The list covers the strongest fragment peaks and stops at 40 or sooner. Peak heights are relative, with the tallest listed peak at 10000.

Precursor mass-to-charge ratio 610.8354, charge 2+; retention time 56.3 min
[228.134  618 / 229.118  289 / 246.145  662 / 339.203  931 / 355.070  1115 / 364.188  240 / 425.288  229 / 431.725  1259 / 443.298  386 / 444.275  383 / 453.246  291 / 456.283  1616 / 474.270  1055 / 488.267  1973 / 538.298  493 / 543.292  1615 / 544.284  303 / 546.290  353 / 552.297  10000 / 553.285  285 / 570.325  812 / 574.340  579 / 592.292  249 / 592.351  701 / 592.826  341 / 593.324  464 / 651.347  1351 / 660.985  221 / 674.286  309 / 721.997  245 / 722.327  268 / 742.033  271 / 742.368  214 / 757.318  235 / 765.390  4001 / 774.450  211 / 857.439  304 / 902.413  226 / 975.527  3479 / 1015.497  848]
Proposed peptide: HLLTGENPLQV
How sure: 99%
Formula: C54H89N15O17
Calculated mass: 1219.6561 Da
Error: +0.1 ppm
Matched intensity: 74%
Bonds covered: 6 of 10
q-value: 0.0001
Observed mass: 1219.656 Da
What each peak is: 552.297 b10++, 765.390 b7, 975.527 b9, 488.267 b9++, 456.283 y4, 543.292 b10-H2O++, 651.347 b6, 431.725 b8++, 339.203 internal PLQ, 570.325 y5, 246.145 y2, 228.134 y2-H2O, 857.439 y8, 453.246 internal NPLQ, 229.118 y2-NH3

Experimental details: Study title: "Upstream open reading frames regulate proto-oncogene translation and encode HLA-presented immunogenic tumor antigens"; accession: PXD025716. The analysed material came from Homo sapiens. The sample: material: CD34-enriched hematopoietic progenitor cells from mobilized blood; clinical group: benign (no hematological malignancy); extract: HLA class I peptides (W6/32 immunoaffinity); method: nano-LC-MS/MS, Orbitrap Fusion Lumos, CID, positive. The peptides were not produced by a protease digestion step. Which fragmentation method? CID.